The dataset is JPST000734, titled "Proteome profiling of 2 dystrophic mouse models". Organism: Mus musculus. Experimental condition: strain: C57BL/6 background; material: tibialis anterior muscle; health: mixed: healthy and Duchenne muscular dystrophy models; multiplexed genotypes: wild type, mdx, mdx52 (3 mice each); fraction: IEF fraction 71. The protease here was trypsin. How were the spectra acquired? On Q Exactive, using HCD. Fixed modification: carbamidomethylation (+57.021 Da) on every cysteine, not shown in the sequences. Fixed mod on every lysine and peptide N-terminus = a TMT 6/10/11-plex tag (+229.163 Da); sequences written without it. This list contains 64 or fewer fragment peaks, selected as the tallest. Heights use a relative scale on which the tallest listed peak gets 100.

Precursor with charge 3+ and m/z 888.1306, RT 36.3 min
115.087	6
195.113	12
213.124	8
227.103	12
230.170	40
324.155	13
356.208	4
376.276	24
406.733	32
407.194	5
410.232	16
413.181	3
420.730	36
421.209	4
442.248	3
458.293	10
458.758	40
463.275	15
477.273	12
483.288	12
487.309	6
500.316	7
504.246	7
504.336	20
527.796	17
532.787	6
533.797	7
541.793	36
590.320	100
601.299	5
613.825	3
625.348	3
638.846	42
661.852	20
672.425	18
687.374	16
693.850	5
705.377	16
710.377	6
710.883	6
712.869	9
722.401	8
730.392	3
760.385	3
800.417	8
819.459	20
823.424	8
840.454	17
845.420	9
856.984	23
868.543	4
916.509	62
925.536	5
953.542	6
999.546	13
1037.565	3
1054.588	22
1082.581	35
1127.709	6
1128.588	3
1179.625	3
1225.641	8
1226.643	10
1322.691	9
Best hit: GGRPNEIEPPPPEM[+15.9949]PPW[+31.9898]QK
How sure: very likely
Formula: C113[13C]8H186N28[15N]2O35S | Theoretical neutral mass: 2661.3627 Da | Matched intensity: 78% | Bond coverage: 14 of 18 | Measured neutral mass: 2661.370 Da
Peak identities:
  590.320 b9(2+)
  916.509 y5
  638.846 b10(2+)
  230.170 cleaved tag
  458.758 y5(2+)
  420.730 b6(2+)
  541.793 b8(2+)
  1082.581 b8
  376.276 y1
  1054.588 a8
  504.336 y2
  661.852 y9-CH4SO(2+)
  819.459 y4
  840.454 b6
  705.377 y3-NH3
  687.374 b11(2+)
  410.232 y4(2+)
  999.546 y6-CH4SO
  324.155 internal EPP
  227.103 internal EP
  477.273 b7(2+)
  195.113 internal PP
  483.288 b3-NH3
  1226.643 y8-CH4SO 13C
  1322.691 y9-CH4SO
  722.401 y3
  823.424 b6-NH3
  800.417 b13(2+)
  1225.641 y8-CH4SO
  500.316 b3
  487.309 y2-NH3
  953.542 b7
  532.787 b8-H2O(2+)
  693.850 y9(2+)
  925.536 a7
  421.209 internal EPPP
  356.208 b5(2+)
  1179.625 b9
  413.181 internal PPW[+31.9898]
  1128.588 y7-CH4SO